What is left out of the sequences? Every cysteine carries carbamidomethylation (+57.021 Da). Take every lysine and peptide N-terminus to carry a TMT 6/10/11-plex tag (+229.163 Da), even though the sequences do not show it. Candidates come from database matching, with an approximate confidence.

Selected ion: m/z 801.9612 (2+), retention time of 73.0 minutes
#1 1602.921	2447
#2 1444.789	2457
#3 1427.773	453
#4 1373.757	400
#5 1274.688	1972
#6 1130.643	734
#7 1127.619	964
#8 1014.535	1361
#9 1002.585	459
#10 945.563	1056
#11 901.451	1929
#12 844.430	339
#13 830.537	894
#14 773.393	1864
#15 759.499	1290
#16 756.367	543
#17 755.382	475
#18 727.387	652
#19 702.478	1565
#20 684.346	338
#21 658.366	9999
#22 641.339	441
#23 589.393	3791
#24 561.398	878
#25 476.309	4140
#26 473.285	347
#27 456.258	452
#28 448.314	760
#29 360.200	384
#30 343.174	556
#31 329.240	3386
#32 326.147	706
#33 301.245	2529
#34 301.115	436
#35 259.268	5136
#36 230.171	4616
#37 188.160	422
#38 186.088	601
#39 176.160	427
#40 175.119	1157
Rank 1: VFLIGAN(deam)GQIGQR
Estimated probability: 99%
Chemical formula: C69[13C]4H120N19[15N]O20 | Theoretical neutral mass: 1601.9092 Da | Matched intensity: 82% | Bond coverage: 11 of 12 | From protein: Uncharacterized sugar epimerase YhfK (yhfK, O07609) | Location: 3-15 | Residues the ladder does not order: G11-Q12
Fragment matches: y1 (175.119), internal GQ (186.088), tag ion (230.171), internal N(deam)GQ (301.115), a1 (301.245), b1 (329.240), y3-NH3 (343.174), y3 (360.200), a2 (448.314), y4-NH3 (456.258), y4 (473.285), b2 (476.309), a3 (561.398), b3 (589.393), y6-NH3 (641.339), y6 (658.366), b4 (702.478), y7-NH3 (756.367), b5 (759.499), y7 (773.393), b6 (830.537), y8 (844.430), y9 (901.451), b7 (945.563), b8 (1002.585), y10 (1014.535), y11 (1127.619), b9 (1130.643), y12 (1274.688), precursor (1602.921)

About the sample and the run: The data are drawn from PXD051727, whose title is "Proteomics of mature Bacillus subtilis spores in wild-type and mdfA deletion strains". Material from Bacillus subtilis PY79 was analysed. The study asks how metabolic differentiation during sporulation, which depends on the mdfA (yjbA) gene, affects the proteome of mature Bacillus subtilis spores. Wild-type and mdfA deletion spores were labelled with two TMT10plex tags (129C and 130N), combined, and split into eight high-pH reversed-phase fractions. The sample: strain: PY79; material: mature spores; extract: high pH reversed-phase peptide fraction; fraction: 7. The peptides come from proteins digested with trypsin. Acquisition was done on Orbitrap Fusion.